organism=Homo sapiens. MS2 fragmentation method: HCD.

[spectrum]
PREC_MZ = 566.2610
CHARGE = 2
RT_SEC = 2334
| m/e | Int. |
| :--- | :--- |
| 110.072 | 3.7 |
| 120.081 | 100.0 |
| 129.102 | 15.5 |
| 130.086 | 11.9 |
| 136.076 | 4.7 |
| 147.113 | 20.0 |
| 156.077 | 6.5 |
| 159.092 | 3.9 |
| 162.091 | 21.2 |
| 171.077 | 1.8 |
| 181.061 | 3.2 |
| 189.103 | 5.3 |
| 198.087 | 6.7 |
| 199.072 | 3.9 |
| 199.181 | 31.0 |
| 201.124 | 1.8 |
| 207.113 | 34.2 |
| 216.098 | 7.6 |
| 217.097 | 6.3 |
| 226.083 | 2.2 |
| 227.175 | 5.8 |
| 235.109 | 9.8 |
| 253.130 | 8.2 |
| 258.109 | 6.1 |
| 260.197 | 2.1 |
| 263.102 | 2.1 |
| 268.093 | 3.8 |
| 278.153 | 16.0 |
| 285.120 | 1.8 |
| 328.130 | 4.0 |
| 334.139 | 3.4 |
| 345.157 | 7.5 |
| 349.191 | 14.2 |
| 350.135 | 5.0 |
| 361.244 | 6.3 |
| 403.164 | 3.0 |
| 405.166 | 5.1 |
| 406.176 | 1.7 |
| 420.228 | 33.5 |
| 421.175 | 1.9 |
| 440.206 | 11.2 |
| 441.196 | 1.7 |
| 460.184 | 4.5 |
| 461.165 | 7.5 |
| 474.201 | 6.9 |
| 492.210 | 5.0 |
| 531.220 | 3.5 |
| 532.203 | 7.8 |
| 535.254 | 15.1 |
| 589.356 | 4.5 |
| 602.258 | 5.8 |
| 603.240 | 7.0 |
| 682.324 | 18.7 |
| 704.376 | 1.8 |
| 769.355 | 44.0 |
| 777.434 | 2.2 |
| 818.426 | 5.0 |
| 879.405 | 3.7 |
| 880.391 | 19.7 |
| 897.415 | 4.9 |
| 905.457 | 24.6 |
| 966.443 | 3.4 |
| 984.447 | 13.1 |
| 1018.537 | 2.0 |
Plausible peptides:
- FSQSFDAAMK - firm, 99%
PTMs: none
Monoisotopic mass: 1130.5066 Da
Precursor error: +0.7 ppm
Protein: Ubiquitin carboxyl-terminal hydrolase isozyme L5 (UCHL5, Q9Y5K5)
Protein's organism: Homo sapiens
Observed mass: 1130.507 Da
Residues the ladder does not order: none
Peak assignments:
- imm F, 120.08
- y1-H2O, 129.10
- y1-NH3, 130.09
- y1, 147.11
- int(SQ-H2O), 198.09
- a2, 207.11
- int(SQ), 216.10
- b2-H2O, 217.10
- b2, 235.11
- int(DAA), 258.11
- int(FD), 263.10
- y2, 278.15
- int(FDA), 334.14
- b3-H2O, 345.16
- y3, 349.19
- int(SFD), 350.14
- y4, 420.23
- int(SFDA), 421.18
- y8-H2O++, 440.21
- y5, 535.25
- y6, 682.32
- y7, 769.36
- y8-H2O, 879.41
- y8-NH3, 880.39
- y8, 897.42
- y9-H2O, 966.44
- y9, 984.45